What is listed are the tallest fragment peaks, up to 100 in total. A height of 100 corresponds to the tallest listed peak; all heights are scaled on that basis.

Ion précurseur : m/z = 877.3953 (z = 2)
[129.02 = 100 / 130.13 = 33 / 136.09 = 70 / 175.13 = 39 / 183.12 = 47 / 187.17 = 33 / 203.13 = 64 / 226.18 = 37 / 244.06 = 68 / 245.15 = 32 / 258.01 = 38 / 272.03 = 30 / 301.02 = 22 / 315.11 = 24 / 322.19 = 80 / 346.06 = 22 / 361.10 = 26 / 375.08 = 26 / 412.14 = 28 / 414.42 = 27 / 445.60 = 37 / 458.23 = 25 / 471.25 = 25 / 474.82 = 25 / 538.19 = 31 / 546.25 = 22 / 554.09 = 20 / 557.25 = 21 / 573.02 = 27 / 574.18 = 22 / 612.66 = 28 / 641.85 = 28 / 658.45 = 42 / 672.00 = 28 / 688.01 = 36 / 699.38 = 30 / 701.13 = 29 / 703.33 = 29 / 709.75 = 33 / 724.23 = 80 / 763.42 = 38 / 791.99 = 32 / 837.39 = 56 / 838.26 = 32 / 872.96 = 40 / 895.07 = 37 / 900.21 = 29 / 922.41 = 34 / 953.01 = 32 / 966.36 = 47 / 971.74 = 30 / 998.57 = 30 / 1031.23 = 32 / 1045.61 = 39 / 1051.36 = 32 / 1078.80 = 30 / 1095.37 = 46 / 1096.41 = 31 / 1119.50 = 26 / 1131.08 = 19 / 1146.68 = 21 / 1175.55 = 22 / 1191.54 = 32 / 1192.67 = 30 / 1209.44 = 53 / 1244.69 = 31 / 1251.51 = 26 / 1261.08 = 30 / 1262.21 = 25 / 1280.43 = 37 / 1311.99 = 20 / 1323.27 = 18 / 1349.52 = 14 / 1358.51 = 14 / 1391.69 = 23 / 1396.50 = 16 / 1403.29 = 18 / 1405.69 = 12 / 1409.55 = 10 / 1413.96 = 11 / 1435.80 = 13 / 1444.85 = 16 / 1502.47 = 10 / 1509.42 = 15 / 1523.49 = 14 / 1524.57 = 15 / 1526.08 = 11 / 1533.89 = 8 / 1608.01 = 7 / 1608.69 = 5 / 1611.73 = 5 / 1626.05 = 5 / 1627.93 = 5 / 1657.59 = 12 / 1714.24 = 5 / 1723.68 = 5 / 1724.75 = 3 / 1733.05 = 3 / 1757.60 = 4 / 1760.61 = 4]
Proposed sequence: VMDQANEEIWTDFR
Match probability: 0.99
Modified residues: none
Error: -1.0 ppm
Cleavages seen: 11 of 13
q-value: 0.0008
Stretches of unproven order: V1-M2, T11-D12
Fragment ions:
175.13	y1
203.13	a2
322.19	y2
346.06	b3
474.82	y7-H2O^2
538.19	y4
724.23	y5
837.39	y6
838.26	y6 M+1
900.21	b8-NH3
966.36	y7
1095.37	y8
1096.41	y8 M+1
1209.44	y9
1280.43	y10
1523.49	y12
1524.57	y12 M+1

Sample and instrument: Taxon: Xenopus laevis. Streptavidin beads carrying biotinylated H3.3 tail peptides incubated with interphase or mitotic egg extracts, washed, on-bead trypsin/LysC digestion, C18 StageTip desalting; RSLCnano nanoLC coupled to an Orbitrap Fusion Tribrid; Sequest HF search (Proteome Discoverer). Sample details: material: egg extract; extract: biotinylated H3.3 N-terminal tail peptide pull-down, streptavidin beads. The digestion used trypsin. The fragments were produced by HCD. Fragment masses are of low resolution, good to about 0.5 m/z.